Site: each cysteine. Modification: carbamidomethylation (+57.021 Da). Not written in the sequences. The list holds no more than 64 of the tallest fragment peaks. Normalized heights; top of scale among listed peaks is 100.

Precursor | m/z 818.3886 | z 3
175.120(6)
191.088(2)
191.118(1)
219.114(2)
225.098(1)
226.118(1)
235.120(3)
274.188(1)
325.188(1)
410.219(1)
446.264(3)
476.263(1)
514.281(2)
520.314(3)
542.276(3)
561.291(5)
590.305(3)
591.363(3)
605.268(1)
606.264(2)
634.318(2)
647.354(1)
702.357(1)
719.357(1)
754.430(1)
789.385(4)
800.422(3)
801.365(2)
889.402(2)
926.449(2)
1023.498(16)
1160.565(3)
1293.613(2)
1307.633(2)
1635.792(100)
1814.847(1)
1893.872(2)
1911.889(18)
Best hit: FAVSHPGTYWFHPHSGVQQDR, very high
Mods: none
Formula: C113H153N33O30
Matched intensity: 31%
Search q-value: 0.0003
Protein match: Copper resistance protein A (copA4, A0ABY3Z7Q8)
Location: 156-176
Observed mass: 2452.144 Da
Order taken from the database: F1-A2, V3-H5, G7-W10, G16-D20
Ion assignments:
- 1911.889: y16
- 1023.498: y9
- 175.120: y1
- 789.385: y7
- 542.276: b5
- 1160.565: y10
- 514.281: a5
- 219.114: b2
- 1293.613: b11
- 1893.872: y16-18
- 1307.633: y11
- 926.449: y8
- 1814.847: y15
- 702.357: y6
- 191.118: a2

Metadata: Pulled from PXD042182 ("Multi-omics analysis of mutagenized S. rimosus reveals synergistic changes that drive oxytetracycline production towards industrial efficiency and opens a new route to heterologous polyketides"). The sample is from Streptomyces rimosus subsp. rimosus. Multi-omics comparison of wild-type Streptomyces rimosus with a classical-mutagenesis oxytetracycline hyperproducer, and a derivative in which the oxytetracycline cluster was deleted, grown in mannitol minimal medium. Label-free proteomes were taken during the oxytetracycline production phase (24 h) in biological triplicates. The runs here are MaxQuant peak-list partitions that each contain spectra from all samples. Sample details: material: cells. The peptides come from proteins digested with trypsin. MS/MS acquired on Q Exactive HF. Peaks come from MaxQuant's processed lists, in which most multiply charged fragments are given as 1+.